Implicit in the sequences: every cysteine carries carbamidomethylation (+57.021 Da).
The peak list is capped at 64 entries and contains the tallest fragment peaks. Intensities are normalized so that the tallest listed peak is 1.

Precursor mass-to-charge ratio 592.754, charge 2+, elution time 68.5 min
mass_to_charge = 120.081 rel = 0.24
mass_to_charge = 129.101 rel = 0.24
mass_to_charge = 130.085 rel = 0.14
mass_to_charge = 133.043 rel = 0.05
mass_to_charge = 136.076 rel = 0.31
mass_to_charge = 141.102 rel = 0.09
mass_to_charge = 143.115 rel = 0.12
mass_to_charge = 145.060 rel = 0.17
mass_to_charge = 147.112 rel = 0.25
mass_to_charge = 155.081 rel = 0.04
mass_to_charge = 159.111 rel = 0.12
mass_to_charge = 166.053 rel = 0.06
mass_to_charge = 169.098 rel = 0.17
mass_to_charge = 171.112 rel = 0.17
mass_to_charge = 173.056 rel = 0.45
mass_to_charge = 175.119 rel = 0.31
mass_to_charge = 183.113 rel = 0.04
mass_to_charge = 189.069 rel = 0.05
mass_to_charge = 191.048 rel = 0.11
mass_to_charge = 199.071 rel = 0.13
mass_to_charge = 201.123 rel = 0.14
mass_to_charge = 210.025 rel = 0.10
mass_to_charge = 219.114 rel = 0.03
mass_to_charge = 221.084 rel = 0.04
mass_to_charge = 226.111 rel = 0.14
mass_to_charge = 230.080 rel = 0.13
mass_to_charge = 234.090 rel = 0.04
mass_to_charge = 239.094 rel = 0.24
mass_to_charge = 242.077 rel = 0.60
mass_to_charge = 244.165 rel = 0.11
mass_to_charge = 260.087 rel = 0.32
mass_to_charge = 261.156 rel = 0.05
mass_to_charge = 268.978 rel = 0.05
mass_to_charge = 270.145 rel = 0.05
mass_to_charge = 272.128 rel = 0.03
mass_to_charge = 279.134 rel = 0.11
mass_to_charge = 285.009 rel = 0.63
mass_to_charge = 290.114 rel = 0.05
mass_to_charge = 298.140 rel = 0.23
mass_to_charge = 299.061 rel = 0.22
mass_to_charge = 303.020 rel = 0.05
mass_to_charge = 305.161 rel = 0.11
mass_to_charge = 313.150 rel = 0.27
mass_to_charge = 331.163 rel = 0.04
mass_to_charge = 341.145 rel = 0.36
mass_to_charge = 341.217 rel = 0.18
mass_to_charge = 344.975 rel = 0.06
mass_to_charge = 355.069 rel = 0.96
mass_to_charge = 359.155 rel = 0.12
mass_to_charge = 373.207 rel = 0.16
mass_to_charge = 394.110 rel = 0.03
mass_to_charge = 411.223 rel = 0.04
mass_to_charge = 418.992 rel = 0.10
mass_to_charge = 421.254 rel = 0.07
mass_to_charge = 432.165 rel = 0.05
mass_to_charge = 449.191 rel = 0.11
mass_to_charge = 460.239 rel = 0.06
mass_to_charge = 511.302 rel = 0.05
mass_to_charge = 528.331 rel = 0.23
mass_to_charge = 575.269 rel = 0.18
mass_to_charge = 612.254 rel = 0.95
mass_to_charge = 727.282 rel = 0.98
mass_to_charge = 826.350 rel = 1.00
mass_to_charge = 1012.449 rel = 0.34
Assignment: (+43.01)-ESVVDYCNR, probability 90%
Modified residues: carbamylation on the N-terminus
Molecular formula: C47H73N15O19S
Theoretical neutral mass: 1183.4928 Da
Intensity explained: 47%
Cleavages seen: 7 of 8
Order not fixed by the main ion series: C7-N8
Peak identities: 826.350 [y6], 727.282 [y5], 612.254 [y4], 242.077 [b2-H2O], 173.056 [b1], 341.145 [b3-H2O], 1012.449 [y8], 260.087 [b2], 136.076 [Y immonium], 175.119 [y1], 145.060 [a1], 359.155 [b3], 449.191 [y3], 133.043 [C(cam) immonium], 432.165 [y3-NH3], 331.163 [a3]

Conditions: The sample is from Homo sapiens. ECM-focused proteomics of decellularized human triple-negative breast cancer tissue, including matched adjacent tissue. Digest: trypsin. Tandem mass spectra were obtained on Q Exactive.